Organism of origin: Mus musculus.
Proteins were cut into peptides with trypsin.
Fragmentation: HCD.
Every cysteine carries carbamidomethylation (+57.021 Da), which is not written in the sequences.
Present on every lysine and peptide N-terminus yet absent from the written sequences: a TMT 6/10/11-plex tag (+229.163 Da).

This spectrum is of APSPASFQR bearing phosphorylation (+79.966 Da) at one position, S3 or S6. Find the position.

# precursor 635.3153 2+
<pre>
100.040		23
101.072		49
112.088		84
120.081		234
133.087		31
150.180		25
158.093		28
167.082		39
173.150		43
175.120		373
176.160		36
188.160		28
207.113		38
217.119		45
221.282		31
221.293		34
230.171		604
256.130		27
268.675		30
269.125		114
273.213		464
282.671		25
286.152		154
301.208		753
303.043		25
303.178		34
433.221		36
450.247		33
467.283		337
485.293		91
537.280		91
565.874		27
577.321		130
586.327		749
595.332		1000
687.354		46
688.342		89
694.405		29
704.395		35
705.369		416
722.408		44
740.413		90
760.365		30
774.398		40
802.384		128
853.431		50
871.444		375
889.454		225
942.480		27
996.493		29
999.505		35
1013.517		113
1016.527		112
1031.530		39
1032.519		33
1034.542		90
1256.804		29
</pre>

S3, not S6, is consistent with y4 at 537.280 and y6 at 705.369. The peptide is APS(ph)PASFQR, with the modification on S3.

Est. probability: 99%
Annotated peaks: 101.072 [Q immonium] | 112.088 [R-17 immonium] | 120.081 [F immonium] | 158.093 [y1-17] | 175.120 [y1] | 230.171 [intact tag] | 256.130 [int(PAS)] | 273.213 [a1] | 286.152 [y2-17] | 301.208 [b1] | 303.178 [y2] | 433.221 [y3-17] | 450.247 [y3] | 467.283 [b3-98] | 537.280 [y4] | 586.327 [prec-98^2] | 687.354 [y6-18] | 688.342 [y6-17] | 705.369 [y6] | 722.408 [b6-98] | 774.398 [y7-98] | 871.444 [y8-98]